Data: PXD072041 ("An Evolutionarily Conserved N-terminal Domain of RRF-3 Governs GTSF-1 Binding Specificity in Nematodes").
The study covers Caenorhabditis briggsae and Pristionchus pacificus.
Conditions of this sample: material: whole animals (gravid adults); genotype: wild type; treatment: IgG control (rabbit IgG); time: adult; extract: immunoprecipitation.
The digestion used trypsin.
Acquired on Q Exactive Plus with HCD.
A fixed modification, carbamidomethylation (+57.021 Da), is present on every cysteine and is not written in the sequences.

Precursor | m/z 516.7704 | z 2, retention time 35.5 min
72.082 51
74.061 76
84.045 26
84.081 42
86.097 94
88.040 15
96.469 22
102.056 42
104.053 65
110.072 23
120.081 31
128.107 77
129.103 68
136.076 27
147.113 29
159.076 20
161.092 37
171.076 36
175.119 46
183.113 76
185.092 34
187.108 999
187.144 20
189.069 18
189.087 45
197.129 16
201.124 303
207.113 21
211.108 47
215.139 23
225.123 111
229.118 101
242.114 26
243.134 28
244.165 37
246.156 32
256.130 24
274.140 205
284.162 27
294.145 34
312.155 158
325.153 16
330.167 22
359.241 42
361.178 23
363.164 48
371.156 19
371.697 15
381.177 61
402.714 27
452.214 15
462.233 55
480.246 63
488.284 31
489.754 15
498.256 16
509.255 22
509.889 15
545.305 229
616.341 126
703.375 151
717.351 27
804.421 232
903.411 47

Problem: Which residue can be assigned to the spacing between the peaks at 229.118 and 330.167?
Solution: It works out to 101.049, which fits threonine (T) (residue mass 101.048).

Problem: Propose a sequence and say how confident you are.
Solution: EVTSAGELAR [secure, 99%]

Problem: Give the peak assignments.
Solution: 175.119 y1 +R; 246.156 y2 +A; 359.241 y3 +L; 488.284 y4 +E; 545.305 y5 +G; 616.341 y6 +A; 703.375 y7 +S; 804.421 y8 +T; 402.714 y8++; 229.118 b2 +EV; 330.167 b3 +T; 211.108 b2-H2O; 312.155 b3-H2O; 102.056 a1; 201.124 a2; 72.082 Imm-V; 74.061 Imm-T; 84.045 Imm-E-H2O; 86.097 Imm-L/I

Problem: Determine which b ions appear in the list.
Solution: b2 and b3.